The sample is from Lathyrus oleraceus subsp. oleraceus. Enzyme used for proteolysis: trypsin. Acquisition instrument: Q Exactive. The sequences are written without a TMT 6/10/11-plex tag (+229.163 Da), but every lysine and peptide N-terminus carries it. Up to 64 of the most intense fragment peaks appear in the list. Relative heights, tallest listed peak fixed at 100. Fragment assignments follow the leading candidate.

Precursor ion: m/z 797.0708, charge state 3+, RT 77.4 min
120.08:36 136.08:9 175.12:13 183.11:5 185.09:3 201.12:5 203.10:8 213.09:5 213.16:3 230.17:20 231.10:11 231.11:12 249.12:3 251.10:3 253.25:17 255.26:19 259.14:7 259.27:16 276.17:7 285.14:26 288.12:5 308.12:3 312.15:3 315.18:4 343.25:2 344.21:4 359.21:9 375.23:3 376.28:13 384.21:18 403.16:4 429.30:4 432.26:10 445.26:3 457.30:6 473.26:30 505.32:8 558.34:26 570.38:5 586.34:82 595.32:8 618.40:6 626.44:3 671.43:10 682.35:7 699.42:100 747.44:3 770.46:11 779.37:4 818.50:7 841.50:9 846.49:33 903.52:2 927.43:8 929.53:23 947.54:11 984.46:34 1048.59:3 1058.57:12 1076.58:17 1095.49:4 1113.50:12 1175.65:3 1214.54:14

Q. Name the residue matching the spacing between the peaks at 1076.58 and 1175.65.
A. The step is 99.07; valine (V) has residue mass 99.07 and matches it.

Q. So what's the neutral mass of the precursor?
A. It is 2388.191 Da, since (m/z − 1.00728) × 3 gives that value.

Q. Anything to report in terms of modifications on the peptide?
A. No modification to report.

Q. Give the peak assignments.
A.
y1: 175.12
y2: 276.17
y3: 375.23
y4: 432.26
y5: 595.32
y6: 682.35
y8: 927.43
y9: 984.46
y10: 1113.50
y11: 1214.54
b1: 359.21
b2: 473.26
b3: 586.34
b4: 699.42
b5: 846.49
b6: 947.54
b7: 1076.58
b8: 1175.65
y2-NH3: 259.14
y7-NH3: 779.37
y10-H2O: 1095.49
b6-H2O: 929.53
b7-H2O: 1058.57
a2: 445.26
a3: 558.34
a4: 671.43
a5: 818.50
a7: 1048.59
internal VT-H2O: 183.11
internal VT: 201.12
internal TE-CO: 203.10
internal TE-H2O: 213.09
internal TE: 231.10
internal FT-H2O: 231.11
internal FT: 249.12
internal SY: 251.10
internal TEG: 288.12
internal SYG: 308.12
Imm-F: 120.08
Imm-Y: 136.08
intact tag: 230.17

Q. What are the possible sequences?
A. {"ENLLFTEVTEGMNSYGVTR": "99%"}

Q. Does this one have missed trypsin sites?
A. The peptide contains none.

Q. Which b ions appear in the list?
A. b1, b2, b3, b4, b5, b6, b7 and b8.

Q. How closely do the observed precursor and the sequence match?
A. The error is +3.0 ppm relative to the theoretical m/z of 797.0684.

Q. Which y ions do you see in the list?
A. y1, y2, y3, y4, y5, y6, y8, y9, y10 and y11.